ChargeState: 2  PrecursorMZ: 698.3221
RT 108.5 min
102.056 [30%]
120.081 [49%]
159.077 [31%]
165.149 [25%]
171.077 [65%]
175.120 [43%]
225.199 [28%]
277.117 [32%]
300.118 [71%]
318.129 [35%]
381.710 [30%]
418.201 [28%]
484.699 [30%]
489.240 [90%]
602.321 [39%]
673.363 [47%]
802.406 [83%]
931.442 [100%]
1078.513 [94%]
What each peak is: 931.442 -> y_9, 1078.513 -> y_10, 489.240 -> y_5, 802.406 -> y_8, 300.118 -> b_3-18, 171.077 -> b_2-18, 120.081 -> imm(F), 673.363 -> y_7, 175.120 -> y_1, 602.321 -> y_6, 318.129 -> b_3, 277.117 -> internal EF, 102.056 -> imm(E), 418.201 -> y_4
Peptide call: STEFEEAIAGGER [secure, 99%]
Mods: none; Formula: C58H90N16O24; Calculated monoisotopic mass: 1394.6314 Da; Intensity explained: 85%; Bond coverage: 8 of 12; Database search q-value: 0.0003; From protein: Sec16 Sec23-binding domain-containing protein (LOC112283956, A0A2K1LA85); Position in protein: 419-431; Protein's organism: Physcomitrium patens; Measured neutral mass: 1394.630 Da; Order not shown by the fragments: S1-E3, G10-E12

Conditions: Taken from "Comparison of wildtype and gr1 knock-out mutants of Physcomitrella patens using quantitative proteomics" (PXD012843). Sample origin: Physcomitrium patens. Peptides were produced with trypsin as the protease. MS2 spectra: HCD, acquired on Q Exactive.